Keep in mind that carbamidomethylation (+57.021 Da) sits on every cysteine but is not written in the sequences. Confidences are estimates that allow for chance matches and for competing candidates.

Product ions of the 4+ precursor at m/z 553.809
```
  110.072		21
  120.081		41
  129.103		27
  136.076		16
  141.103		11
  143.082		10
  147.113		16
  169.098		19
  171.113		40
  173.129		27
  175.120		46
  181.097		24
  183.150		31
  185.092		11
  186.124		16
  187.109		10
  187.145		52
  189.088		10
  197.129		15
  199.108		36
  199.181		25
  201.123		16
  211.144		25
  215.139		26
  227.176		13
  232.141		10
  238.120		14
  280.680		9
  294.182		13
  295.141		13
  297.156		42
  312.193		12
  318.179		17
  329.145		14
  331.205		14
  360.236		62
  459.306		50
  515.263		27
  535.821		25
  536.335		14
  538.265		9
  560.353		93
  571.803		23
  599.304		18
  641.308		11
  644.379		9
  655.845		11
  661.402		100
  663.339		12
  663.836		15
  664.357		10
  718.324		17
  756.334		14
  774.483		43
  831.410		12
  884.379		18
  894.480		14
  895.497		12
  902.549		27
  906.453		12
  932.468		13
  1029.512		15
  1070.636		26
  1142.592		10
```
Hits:
* LPTLGFTHFQPAQLTTVGKR, probability 90%
Modified residues: none
Calculated monoisotopic mass: 2211.2164 Da
Cleavages seen: 11 of 19
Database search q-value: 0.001
Measured neutral mass: 2211.207 Da
Cleavage: one end was not made by the enzyme
Stretches of unproven order: L1-P2, G5-Q10, P11-A12, G18-K19
Labelled peaks:
* 175.12 = y1
* 360.24 = y3
* 459.31 = y4
* 560.35 = y5
* 280.68 = y5^2+
* 661.40 = y6
* 331.21 = y6^2+
* 774.48 = y7
* 902.55 = y8
* 1070.64 = y10
* 535.82 = y10^2+
* 894.48 = y16^2+
* 211.14 = b2
* 312.19 = b3
* 1142.59 = b10
* 571.80 = b10^2+
* 655.85 = b12^2+
* 644.38 = y6-NH3
* 294.18 = b3-H2O
* 183.15 = a2
* 141.10 = int. PA-CO
* 169.10 = int. PA
* 171.11 = int. LG
* 173.13 = int. TV-CO
* 181.10 = int. PT-H2O
* 186.12 = int. GK
* 187.15 = int. TL-CO
* 197.13 = int. TL-H2O
* 199.11 = int. PT
* 201.12 = int. TV
* 215.14 = int. TL
* 297.16 = int. QPA
* 110.07 = Imm-H
* 120.08 = Imm-F

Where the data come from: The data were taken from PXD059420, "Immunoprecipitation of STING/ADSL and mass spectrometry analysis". organism=Homo sapiens. Recorded for this sample: strain: BT-549; material: cells; genotype: Flag-STING expression; treatment: anti-Flag immunoprecipitation. Cleaved with trypsin. Spectra were acquired by HCD fragmentation; the instrument was LTQ Orbitrap Elite.